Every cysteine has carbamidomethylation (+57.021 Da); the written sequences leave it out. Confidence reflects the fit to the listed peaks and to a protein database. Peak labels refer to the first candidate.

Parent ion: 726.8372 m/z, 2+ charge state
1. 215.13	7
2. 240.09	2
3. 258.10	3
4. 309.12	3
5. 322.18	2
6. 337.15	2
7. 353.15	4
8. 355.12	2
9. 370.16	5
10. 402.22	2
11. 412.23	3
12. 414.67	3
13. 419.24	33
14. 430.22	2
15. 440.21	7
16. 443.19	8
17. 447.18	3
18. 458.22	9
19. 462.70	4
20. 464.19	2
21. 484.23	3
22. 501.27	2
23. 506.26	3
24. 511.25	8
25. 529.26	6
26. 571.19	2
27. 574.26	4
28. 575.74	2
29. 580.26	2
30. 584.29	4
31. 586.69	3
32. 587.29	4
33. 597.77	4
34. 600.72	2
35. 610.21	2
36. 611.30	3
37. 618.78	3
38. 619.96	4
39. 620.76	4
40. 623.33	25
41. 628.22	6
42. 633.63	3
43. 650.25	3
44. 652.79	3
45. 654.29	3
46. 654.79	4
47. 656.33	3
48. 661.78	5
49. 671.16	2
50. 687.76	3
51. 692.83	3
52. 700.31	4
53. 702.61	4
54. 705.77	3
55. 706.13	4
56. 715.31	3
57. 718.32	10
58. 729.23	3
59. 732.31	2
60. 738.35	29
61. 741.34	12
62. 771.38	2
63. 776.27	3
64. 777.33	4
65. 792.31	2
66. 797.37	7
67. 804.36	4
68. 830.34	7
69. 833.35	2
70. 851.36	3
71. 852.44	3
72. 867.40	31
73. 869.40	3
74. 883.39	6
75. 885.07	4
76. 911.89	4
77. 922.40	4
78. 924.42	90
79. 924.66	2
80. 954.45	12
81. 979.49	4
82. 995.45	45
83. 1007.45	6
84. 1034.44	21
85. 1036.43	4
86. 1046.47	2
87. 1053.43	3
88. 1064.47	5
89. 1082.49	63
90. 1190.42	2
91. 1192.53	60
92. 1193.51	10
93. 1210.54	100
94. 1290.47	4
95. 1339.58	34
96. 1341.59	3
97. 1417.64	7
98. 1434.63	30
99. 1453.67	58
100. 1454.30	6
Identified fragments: 322.18: y2, 419.24: y3, 623.33: y5, 738.35: y6, 867.40: y7, 924.42: y8, 995.45: y9, 1082.49: y10, 1210.54: y11, 1339.58: y12, 458.22: b4, 529.26: b5, 715.31: b7, 830.34: b8, 1034.44: b10, 1064.47: y10-H2O, 1192.53: y11-H2O, 1193.51: y11-NH3, 661.78: y12-NH3++, 440.21: b4-H2O, 511.25: b5-H2O, 215.13: a2, 718.32: p-NH3++
Call: IEQSAGEDGFPFR
Reliability: very strong, 99%
Alternative assignments: nothing close
PTMs: none | Calculated mass: 1451.6681 Da | Precursor error: -5.7 ppm | Bond coverage: 10 of 12 | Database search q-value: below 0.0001 | Organism: Periconia digitata | Precursor neutral mass: 1451.660 Da | Order taken from the database: G9-F10, F12-R13

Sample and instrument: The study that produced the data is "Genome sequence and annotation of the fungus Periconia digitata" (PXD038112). In terms of species, the sample is from Periconia digitata. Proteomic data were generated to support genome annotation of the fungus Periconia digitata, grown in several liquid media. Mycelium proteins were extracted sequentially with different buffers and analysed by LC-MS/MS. The sample: strain: Y3 (CNCM I-4278); material: mycelium. Enzyme used for proteolysis: trypsin. The instrument used was timsTOF Pro.